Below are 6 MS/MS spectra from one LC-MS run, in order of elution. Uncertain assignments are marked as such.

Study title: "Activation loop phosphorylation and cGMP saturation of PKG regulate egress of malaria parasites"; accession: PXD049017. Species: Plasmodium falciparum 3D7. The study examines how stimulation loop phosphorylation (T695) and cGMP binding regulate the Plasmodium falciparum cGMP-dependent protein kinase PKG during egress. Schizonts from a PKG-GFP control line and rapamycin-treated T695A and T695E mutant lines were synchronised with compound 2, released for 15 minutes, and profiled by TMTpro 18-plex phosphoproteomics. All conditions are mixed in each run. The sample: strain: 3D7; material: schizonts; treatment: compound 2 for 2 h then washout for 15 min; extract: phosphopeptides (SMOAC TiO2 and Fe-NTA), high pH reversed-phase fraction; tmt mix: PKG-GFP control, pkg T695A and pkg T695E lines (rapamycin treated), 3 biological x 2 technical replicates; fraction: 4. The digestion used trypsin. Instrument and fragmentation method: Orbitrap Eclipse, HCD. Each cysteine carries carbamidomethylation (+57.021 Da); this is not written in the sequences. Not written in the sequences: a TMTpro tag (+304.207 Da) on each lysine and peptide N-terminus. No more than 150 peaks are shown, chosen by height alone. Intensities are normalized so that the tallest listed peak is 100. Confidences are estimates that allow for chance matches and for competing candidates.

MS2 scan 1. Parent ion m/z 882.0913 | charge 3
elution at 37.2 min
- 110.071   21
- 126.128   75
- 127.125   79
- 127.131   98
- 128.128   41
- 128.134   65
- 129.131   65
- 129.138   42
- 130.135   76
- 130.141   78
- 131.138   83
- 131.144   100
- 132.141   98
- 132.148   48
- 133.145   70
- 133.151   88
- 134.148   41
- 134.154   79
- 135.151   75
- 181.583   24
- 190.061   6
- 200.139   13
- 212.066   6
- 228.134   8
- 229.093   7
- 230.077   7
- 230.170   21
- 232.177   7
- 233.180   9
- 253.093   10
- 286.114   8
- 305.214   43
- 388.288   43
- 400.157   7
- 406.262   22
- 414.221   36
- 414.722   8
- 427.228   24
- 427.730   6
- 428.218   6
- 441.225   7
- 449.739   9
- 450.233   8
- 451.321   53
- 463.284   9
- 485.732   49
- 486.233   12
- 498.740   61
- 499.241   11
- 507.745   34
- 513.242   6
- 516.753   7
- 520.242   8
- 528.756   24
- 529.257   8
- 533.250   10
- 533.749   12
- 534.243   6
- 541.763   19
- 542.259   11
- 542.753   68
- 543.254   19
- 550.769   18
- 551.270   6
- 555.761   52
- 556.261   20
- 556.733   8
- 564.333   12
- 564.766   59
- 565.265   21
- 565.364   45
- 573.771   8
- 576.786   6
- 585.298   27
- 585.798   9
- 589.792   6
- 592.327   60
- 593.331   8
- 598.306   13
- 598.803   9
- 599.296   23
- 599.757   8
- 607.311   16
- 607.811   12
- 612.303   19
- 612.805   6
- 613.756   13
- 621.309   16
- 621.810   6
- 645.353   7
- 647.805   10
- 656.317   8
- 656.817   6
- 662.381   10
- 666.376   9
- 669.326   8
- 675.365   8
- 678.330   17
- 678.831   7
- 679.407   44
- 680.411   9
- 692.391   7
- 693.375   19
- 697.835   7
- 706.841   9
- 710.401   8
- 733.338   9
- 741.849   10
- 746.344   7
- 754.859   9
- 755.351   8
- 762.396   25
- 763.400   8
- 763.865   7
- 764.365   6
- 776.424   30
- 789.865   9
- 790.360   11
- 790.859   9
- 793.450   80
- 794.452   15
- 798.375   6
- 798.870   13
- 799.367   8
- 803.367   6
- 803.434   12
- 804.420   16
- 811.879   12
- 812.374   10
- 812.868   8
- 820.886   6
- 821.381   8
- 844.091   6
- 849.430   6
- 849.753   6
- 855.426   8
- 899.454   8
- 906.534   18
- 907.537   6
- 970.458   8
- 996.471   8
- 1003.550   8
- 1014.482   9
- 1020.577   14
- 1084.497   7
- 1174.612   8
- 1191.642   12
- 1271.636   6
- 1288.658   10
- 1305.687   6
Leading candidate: TGETS[+79.9663]HDNINGNNINNNK (prob. 98%)
Error: -0.6 ppm | Backbone bonds with an ion: 14 of 17 | Stretches of unproven order: S5-D7, G11-N12
Ions assigned:
110.071 H immonium
126.128 reporter
127.125 reporter
127.131 reporter
128.128 reporter
128.134 reporter
129.131 reporter
129.138 reporter
130.135 reporter
130.141 reporter
131.138 reporter
131.144 reporter
132.141 reporter
132.148 reporter
133.145 reporter
133.151 reporter
134.148 reporter
134.154 reporter
135.151 reporter
200.139 internal NI-28
228.134 internal NI
229.093 internal NN
230.077 internal DN
253.093 internal HD
286.114 internal NGN
305.214 intact tag
400.157 internal NGNN
406.262 b1
450.233 b6-98^2
451.321 y1
463.284 b2
507.745 b7-98^2
556.733 b7^2
564.333 a3
564.766 b8-98^2
565.265 b8-98^2+i
565.364 y2
592.327 b3
593.331 b3+i
613.756 b8^2
621.309 b9-98^2
621.810 b9-98^2+i
662.381 y3-17
675.365 b4-18
678.330 b10-98^2
678.831 b10-98^2+i
679.407 y3
680.411 y3+i
693.375 b4
706.841 b11-98^2
762.396 b5-98
763.400 b5-98+i
763.865 b12-98^2
764.365 b12-98^2+i
776.424 y4-17
793.450 y4
794.452 y4+i
820.886 b13-98^2
821.381 b13-98^2+i
849.430 precursor-98^3
899.454 b6-98
906.534 y5
907.537 y5+i
1003.550 y6-17
1014.482 b7-98
1020.577 y6
1174.612 y8-17
1191.642 y8
1288.658 y9-17
1305.687 y9

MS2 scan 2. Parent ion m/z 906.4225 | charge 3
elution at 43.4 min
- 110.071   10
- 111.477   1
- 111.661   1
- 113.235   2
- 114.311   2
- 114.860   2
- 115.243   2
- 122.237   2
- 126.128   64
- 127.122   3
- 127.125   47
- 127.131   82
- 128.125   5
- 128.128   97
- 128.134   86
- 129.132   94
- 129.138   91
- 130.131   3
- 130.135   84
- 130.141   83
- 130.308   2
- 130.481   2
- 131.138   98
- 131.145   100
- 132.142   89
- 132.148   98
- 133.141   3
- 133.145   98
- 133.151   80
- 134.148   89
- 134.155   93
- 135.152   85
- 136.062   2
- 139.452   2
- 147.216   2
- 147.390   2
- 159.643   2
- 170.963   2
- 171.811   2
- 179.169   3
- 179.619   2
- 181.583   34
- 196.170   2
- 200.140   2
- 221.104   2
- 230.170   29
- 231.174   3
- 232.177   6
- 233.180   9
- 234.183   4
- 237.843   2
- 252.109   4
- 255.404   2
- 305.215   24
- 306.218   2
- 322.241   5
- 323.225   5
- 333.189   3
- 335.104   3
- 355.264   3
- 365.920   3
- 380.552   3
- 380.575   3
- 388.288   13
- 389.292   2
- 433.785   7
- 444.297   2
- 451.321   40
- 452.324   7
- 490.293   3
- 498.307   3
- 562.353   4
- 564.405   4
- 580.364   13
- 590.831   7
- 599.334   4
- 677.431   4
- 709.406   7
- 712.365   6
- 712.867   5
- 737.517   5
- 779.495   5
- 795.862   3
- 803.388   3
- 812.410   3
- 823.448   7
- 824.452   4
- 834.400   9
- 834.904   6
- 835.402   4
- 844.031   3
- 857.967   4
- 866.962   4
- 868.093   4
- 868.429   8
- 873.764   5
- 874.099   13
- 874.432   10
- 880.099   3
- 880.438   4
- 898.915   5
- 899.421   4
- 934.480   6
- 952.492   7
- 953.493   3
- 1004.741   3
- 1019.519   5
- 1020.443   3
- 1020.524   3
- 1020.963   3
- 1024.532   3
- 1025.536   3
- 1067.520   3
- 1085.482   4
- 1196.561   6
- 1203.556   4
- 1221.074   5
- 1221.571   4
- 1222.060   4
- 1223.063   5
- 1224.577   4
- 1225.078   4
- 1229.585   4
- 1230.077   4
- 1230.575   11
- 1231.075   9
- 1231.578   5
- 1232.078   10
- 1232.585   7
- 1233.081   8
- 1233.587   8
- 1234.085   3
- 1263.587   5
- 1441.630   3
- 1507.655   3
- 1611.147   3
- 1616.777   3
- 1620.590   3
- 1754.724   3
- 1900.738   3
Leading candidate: KEES[+79.9663]DEDEDENEEK (prob. 99%)
Error: +1.3 ppm | Backbone bonds with an ion: 10 of 13 | Stretches of unproven order: S4-D7
Ions assigned:
126.128 reporter
127.122 reporter
127.125 reporter
127.131 reporter
128.125 reporter
128.128 reporter
128.134 reporter
129.132 reporter
129.138 reporter
130.131 reporter
130.135 reporter
130.141 reporter
131.138 reporter
131.145 reporter
132.142 reporter
132.148 reporter
133.141 reporter
133.145 reporter
133.151 reporter
134.148 reporter
134.155 reporter
135.152 reporter
305.215 intact tag
306.218 intact tag+i
433.785 b2^2
451.321 y1
452.324 y1+i
498.307 b3^2
562.353 y2-18
580.364 y2
709.406 y3
712.365 b7-98^2
712.867 b7-98^2+i
737.517 b1
823.448 y4
824.452 y4+i
834.400 b9-98^2
834.904 b9-98^2+i
835.402 b9-98^2+2i
873.764 precursor-98^3
874.099 precursor-98^3+i
874.432 precursor-98^3+2i
898.915 b10-98^2
899.421 b10-98^2+i
934.480 y5-18
952.492 y5
953.493 y5+i
1067.520 y6
1196.561 y7

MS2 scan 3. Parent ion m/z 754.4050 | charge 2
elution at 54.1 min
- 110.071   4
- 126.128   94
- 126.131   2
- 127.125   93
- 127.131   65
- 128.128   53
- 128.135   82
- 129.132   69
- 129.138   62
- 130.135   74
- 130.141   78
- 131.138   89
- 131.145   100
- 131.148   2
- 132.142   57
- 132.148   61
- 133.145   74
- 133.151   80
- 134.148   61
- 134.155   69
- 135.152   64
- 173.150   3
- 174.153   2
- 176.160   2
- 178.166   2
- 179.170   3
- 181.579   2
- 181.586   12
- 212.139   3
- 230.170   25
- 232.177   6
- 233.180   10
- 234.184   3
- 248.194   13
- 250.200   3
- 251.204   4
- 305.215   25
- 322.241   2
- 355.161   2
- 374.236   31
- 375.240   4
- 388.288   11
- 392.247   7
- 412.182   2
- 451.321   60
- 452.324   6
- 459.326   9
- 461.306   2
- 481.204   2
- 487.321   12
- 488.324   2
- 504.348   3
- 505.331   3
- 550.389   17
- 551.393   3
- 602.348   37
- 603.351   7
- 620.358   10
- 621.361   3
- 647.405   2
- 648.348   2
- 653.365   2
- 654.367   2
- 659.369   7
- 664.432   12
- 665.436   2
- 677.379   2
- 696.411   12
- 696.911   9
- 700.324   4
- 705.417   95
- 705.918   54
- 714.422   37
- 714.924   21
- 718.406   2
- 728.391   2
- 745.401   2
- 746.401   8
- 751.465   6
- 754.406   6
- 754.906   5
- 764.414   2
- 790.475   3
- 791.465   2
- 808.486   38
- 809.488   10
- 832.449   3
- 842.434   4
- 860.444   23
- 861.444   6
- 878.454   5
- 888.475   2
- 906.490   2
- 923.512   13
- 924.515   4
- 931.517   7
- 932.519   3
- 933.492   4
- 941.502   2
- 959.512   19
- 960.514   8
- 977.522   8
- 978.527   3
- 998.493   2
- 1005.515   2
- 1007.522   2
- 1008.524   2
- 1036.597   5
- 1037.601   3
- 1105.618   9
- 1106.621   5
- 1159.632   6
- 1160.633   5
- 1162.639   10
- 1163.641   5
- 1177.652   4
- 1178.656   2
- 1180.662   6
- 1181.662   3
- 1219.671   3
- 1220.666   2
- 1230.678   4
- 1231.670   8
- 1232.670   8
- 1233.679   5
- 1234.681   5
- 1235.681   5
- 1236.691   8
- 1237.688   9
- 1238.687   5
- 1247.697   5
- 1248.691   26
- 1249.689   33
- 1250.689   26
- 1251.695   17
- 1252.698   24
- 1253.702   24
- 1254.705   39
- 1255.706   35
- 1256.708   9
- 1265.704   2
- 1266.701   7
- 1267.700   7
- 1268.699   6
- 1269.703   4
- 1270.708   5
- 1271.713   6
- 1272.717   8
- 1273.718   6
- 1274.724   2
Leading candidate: S[+79.9663]IDGSNVK (prob. 99%)
Error: +0.9 ppm | Backbone bonds with an ion: 7 of 7 | Stretches of unproven order: none
Ions assigned:
126.128 reporter
126.131 reporter
127.125 reporter
127.131 reporter
128.128 reporter
128.135 reporter
129.132 reporter
129.138 reporter
130.135 reporter
130.141 reporter
131.138 reporter
131.145 reporter
131.148 reporter
132.142 reporter
132.148 reporter
133.145 reporter
133.151 reporter
134.148 reporter
134.155 reporter
135.152 reporter
305.215 intact tag
451.321 y1
452.324 y1+i
487.321 b2-98
488.324 b2-98+i
550.389 y2
551.393 y2+i
602.348 b3-98
603.351 b3-98+i
647.405 y3-17
659.369 b4-98
664.432 y3
665.436 y3+i
700.324 b3
705.417 precursor-98^2
705.918 precursor-98^2+i
745.401 precursor-18^2
746.401 b5-98
751.465 y4
754.406 precursor^2
754.906 precursor^2+i
790.475 y5-18
791.465 y5-17
808.486 y5
809.488 y5+i
860.444 b6-98
861.444 b6-98+i
906.490 y6-17
923.512 y6
924.515 y6+i
959.512 b7-98
960.514 b7-98+i
1036.597 y7
1037.601 y7+i

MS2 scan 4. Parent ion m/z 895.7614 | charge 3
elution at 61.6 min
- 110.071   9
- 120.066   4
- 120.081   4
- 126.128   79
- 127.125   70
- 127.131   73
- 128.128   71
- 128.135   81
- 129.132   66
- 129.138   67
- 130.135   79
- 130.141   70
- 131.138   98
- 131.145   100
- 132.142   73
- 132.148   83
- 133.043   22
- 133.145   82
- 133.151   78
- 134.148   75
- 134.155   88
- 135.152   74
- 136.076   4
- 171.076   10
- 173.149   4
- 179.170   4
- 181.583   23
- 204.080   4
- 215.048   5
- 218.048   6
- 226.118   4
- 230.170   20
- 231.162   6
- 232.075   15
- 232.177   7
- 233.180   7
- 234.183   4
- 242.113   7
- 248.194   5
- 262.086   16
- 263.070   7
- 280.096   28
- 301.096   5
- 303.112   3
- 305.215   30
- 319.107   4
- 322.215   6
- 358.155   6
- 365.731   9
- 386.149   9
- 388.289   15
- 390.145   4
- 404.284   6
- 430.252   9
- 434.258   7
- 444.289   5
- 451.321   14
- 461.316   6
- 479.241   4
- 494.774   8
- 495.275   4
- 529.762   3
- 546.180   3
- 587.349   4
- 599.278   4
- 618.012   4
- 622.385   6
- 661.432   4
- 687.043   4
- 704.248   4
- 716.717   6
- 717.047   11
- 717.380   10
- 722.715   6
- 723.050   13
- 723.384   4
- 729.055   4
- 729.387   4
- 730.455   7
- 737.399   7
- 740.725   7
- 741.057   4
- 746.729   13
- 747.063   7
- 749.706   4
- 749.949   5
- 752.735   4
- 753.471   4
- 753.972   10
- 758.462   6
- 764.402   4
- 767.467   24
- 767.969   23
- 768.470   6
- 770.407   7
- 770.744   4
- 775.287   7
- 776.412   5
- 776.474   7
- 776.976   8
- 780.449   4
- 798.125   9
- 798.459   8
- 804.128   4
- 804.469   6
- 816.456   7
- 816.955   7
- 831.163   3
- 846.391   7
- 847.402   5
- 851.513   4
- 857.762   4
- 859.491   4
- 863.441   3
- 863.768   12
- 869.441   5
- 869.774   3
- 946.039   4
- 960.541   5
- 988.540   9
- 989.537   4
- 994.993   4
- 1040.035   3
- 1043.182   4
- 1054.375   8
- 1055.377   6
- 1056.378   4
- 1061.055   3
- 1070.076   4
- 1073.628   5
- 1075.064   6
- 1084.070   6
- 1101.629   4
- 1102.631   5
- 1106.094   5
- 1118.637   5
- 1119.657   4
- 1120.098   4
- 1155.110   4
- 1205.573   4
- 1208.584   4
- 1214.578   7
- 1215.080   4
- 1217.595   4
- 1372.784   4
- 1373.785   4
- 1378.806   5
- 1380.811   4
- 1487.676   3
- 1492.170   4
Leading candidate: RLSS[+79.9663]EEIKPAGCCSAACT (prob. 70%) or RLS[+79.9663]SEEIKPAGCCSAACT (prob. 25%)
Ions assigned for the leading candidate:
120.066 y1
126.128 reporter
127.125 reporter
127.131 reporter
128.128 reporter
128.135 reporter
129.132 reporter
129.138 reporter
130.135 reporter
130.141 reporter
131.138 reporter
131.145 reporter
132.142 reporter
132.148 reporter
133.043 C(cam) immonium
133.145 reporter
133.151 reporter
134.148 reporter
134.155 reporter
135.152 reporter
226.118 internal PAG
231.162 b1^2
262.086 y2-18
280.096 y2
301.096 internal CSA-18
303.112 internal AAC
305.215 intact tag
319.107 internal CSA
322.215 b3-18^2
365.731 b4-98^2
386.149 internal PAGC
390.145 internal CSAA
430.252 b5-98^2
461.316 b1
479.241 b5^2
494.774 b6-98^2
495.275 b6-98^2+i
546.180 internal PAGCC
661.432 b3
730.455 b4-98
767.467 b8-98^2
767.969 b8-98^2+i
768.470 b8-98^2+2i
816.456 b8^2
816.955 b8^2+i
851.513 b10-98^2
859.491 b5-98
988.540 b6-98
989.537 b6-98+i
1054.375 y10
1055.377 y10+i
1056.378 y10+2i
1101.629 b7-98
1102.631 b7-98+i

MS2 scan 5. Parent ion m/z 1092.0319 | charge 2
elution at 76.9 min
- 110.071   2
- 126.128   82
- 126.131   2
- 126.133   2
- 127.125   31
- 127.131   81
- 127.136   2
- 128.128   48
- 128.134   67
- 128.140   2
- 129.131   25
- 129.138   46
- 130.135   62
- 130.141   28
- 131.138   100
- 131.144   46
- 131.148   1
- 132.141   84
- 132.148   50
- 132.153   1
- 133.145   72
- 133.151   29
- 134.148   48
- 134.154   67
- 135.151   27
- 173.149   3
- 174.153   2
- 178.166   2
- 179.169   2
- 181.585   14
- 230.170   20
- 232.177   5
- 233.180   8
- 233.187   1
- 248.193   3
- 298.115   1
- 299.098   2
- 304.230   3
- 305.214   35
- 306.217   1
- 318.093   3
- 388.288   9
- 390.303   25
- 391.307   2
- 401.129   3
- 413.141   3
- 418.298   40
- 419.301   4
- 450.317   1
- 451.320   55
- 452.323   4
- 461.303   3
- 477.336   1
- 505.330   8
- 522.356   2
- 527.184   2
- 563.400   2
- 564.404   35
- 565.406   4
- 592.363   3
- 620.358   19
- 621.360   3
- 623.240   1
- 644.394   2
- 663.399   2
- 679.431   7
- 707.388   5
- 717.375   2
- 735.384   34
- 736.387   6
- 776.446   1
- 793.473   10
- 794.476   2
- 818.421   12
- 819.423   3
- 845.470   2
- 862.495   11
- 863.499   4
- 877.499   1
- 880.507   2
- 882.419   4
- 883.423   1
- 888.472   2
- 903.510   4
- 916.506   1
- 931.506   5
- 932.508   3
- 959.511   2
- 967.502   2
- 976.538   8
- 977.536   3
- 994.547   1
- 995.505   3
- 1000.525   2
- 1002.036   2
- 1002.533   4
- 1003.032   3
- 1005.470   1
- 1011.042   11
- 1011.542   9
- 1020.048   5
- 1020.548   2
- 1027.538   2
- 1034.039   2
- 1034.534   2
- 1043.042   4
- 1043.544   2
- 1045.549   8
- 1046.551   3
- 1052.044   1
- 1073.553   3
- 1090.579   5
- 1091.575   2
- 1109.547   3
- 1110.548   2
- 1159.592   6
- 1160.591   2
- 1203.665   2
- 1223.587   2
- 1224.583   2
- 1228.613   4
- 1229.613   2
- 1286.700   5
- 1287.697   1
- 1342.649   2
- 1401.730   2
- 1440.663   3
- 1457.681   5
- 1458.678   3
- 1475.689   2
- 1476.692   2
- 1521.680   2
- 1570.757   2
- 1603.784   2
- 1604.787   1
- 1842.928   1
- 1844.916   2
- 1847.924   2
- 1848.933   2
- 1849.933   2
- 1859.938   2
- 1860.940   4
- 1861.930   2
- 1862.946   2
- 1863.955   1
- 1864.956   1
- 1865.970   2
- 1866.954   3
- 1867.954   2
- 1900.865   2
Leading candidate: ISDDM[+15.9949]LNNS[+79.9663]NDIK (prob. 99%)
Error: +0.8 ppm | Backbone bonds with an ion: 12 of 12 | Stretches of unproven order: none
Ions assigned:
126.128 reporter
126.131 reporter
126.133 reporter
127.125 reporter
127.131 reporter
127.136 reporter
128.128 reporter
128.134 reporter
128.140 reporter
129.131 reporter
129.138 reporter
130.135 reporter
130.141 reporter
131.138 reporter
131.144 reporter
131.148 reporter
132.141 reporter
132.148 reporter
132.153 reporter
133.145 reporter
133.151 reporter
134.148 reporter
134.154 reporter
135.151 reporter
305.214 intact tag
306.217 intact tag+i
318.093 internal SDD
390.303 a1
391.307 a1+i
418.298 b1
419.301 b1+i
451.320 y1
452.323 y1+i
477.336 a2
505.330 b2
564.404 y2
565.406 y2+i
592.363 a3
620.358 b3
621.360 b3+i
679.431 y3
707.388 a4
717.375 b4-18
735.384 b4
736.387 b4+i
776.446 y4-17
793.473 y4
794.476 y4+i
818.421 b5-64
819.423 b5-64+i
862.495 y5-98
863.499 y5-98+i
882.419 b5
883.423 b5+i
931.506 b6-64
932.508 b6-64+i
976.538 y6-98
977.536 y6-98+i
995.505 b6
1043.042 precursor-98^2
1043.544 precursor-98^2+i
1045.549 b7-64
1046.551 b7-64+i
1109.547 b7
1110.548 b7+i
1159.592 b8-64
1160.591 b8-64+i
1203.665 y8-98
1223.587 b8
1224.583 b8+i
1521.680 b11-98

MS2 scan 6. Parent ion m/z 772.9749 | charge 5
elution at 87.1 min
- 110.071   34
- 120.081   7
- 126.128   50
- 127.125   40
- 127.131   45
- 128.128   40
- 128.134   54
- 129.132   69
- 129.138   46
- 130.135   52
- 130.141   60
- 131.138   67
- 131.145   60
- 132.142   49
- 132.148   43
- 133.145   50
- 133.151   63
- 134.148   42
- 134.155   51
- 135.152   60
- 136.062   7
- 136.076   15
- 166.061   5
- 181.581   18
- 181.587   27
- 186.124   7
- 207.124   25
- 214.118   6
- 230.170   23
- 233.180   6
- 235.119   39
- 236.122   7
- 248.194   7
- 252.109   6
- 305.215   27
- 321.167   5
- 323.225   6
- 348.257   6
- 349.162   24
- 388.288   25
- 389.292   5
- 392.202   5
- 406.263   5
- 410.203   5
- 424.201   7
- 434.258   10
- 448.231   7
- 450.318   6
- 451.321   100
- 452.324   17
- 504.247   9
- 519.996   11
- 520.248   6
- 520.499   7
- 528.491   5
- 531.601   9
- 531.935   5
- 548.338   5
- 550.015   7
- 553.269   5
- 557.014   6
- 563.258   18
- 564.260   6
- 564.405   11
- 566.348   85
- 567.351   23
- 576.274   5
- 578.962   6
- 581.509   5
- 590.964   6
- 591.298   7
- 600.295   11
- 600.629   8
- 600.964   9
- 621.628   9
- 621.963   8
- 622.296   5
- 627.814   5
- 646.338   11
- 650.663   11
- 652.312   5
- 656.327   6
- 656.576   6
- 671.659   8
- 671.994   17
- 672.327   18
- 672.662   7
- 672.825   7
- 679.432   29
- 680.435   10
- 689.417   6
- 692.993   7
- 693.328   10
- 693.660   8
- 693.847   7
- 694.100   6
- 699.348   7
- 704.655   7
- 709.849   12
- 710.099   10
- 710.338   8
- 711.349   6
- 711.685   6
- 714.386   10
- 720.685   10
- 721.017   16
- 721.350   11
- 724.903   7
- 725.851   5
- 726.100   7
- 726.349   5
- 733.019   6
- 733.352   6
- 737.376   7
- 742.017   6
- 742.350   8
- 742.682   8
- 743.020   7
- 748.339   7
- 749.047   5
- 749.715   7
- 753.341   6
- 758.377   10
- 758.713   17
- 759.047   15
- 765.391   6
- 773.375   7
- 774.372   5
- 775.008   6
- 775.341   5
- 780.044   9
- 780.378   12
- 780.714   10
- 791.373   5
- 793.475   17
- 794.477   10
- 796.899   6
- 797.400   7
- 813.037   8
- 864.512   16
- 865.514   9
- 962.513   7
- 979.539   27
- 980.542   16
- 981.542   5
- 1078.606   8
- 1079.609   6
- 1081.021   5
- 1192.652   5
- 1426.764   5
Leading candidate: EM[+15.9949]EHM[+15.9949]DKDS[+79.9663]HVDFIPHNVDANLDK (prob. 99%)
Error: +0.3 ppm | Backbone bonds with an ion: 12 of 23 | Stretches of unproven order: M2-E3, M5-I14, P15-H16
Ions assigned:
110.071 H immonium
120.081 F immonium
126.128 reporter
127.125 reporter
127.131 reporter
128.128 reporter
128.134 reporter
129.132 reporter
129.138 reporter
130.135 reporter
130.141 reporter
131.138 reporter
131.145 reporter
132.142 reporter
132.148 reporter
133.145 reporter
133.151 reporter
134.148 reporter
134.155 reporter
135.152 reporter
305.215 intact tag
349.162 internal PHN
406.263 a1
424.201 b4^2
434.258 b1
448.231 internal PHNV
451.321 y1
452.324 y1+i
548.338 y2-18
563.258 internal PHNVD
564.260 internal PHNVD+i
566.348 y2
567.351 y2+i
646.338 b3-64
679.432 y3
680.435 y3+i
710.338 b3
793.475 y4
794.477 y4+i
864.512 y5
865.514 y5+i
962.513 y6-17
979.539 y6
980.542 y6+i
981.542 y6+2i
1078.606 y7
1079.609 y7+i
1192.652 y8
1426.764 y10